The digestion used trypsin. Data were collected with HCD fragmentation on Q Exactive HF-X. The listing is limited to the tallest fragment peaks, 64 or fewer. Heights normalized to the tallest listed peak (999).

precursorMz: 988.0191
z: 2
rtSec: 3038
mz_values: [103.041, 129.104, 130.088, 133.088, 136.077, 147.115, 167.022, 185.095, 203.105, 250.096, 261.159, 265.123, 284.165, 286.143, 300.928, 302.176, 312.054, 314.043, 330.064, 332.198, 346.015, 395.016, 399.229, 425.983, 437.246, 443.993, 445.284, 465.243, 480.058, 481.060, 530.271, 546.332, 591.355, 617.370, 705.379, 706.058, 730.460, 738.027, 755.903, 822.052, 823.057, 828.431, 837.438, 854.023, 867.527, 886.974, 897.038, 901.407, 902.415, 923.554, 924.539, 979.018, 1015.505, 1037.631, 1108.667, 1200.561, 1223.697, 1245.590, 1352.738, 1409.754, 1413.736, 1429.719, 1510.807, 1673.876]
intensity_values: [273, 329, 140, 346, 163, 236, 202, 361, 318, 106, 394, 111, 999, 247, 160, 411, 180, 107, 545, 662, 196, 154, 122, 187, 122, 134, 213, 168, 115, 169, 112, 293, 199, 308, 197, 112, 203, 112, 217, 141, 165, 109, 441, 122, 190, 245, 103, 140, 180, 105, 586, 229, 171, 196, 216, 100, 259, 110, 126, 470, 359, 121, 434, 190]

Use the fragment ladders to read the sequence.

In neutral form, the 2+ precursor at m/z 988.0191 has a mass of 1974.024 Da.

y series, reading in from the C-terminus, initial value water plus a proton (19.018):
y1 147.115: +128.097 = K
y2 261.159: +114.044 = N
y3 332.198: +71.039 = A
y4 445.284: +113.086 = L/I
y5 546.332: +101.048 = T
y6 617.370: +71.038 = A
y7 730.460: +113.090 = L/I
y8 867.527: +137.067 = H
y9 924.539: +57.012 = G
y10 1037.631: +113.092 = L/I
y11 1108.667: +71.036 = A
y12 1223.697: +115.030 = D
y13 1352.738: +129.041 = E
y14 1409.754: +57.016 = G
y15 1510.807: +101.053 = T
y16 1673.876: +163.069 = Y
Remainder from the last y ion to MH+: 301.15 = a gap, not read here

With a proton (1.007) as the starting point, the b ladder from the N-terminus reads:
b2 203.105: +202.098 = perhaps T + T
b3 302.176: +99.071 = V
b4 465.243: +163.067 = Y
b(n) 1245.590: +780.347 = a gap, not read here
b(n) 1429.719: +184.129 = a gap that could be A + L/I

Putting the steps together: <202.098>VYTGEDALGHLATLANK. This is not a full sequence. L stands for leucine or isoleucine, which have the same mass.

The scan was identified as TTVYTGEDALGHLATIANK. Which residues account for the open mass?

202.098: TT, 202.095 by calculation
Peptide mass: 1974.006 Da (calculated).

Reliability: 90%
Peak assignments: 284.165 [b3-H2O] | 332.198 [y3] | 924.539 [y9] | 1409.754 [y14] | 837.438 [y16^2+] | 1510.807 [y15] | 302.176 [b3] | 261.159 [y2] | 185.095 [b2-H2O] | 129.104 [y1-H2O] | 203.105 [b2] | 617.370 [y6] | 546.332 [y5] | 1223.697 [y12] | 886.974 [y17^2+] | 147.115 [y1] | 979.018 [prec-H2O^2+] | 755.903 [y15^2+] | 1108.667 [y11] | 445.284 [y4] | 730.460 [y7] | 705.379 [y14^2+] | 1037.631 [y10] | 867.527 [y8] | 1673.876 [y16] | 465.243 [b4] | 136.077 [immonium Y] | 130.088 [y1-NH3] | 1352.738 [y13] | 437.246 [a4] | 1429.719 [b14] | 265.123 [int. YT] | 1245.590 [b12] | 828.431 [y16-H2O^2+]